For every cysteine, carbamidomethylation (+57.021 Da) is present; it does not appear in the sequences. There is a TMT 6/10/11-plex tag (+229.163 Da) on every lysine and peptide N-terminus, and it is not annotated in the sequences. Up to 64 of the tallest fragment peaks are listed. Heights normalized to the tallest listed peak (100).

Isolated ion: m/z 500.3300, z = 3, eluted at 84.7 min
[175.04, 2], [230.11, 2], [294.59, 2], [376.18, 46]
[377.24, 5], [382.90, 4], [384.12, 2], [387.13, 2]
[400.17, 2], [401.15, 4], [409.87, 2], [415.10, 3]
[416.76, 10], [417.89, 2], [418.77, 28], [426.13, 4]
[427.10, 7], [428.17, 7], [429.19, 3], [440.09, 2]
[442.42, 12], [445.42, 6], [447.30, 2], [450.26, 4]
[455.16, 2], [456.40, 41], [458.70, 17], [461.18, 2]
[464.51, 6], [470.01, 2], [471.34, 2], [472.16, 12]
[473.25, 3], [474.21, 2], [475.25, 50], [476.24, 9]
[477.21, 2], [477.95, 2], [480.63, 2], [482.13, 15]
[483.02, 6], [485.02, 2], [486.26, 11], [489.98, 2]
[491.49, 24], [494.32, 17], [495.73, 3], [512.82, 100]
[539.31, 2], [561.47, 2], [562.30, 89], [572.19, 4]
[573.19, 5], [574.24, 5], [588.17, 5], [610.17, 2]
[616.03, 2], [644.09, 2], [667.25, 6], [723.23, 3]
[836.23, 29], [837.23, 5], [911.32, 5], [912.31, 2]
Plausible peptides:
* IPVAGPFLVK, probability 0.99
PTMs: only the fixed ones | Precursor mass error: -0.5 ppm | Species: Mus musculus
Peaks accounted for: y3 2+ (294.59); y1 (376.18); y1 M+1 (377.24); y5 2+ (416.76); y6 2+ (445.42); b7 2+ (456.40); y7-NH3 2+ or y7-H2O 2+ (472.16); y2 (475.25); y2 M+1 (476.24); p-H2O 3+ (494.32); b8 2+ (512.82); b3 (539.31); b9 2+ (562.30); y3 (588.17); b4 (610.17); b5 (667.25); b7 (911.32); b7 M+1 (912.31)

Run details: Origin (species): Mus musculus. The proteins underwent trypsin digestion. Fragmentation = CID. Fragment m/z values are accurate only to about 0.5.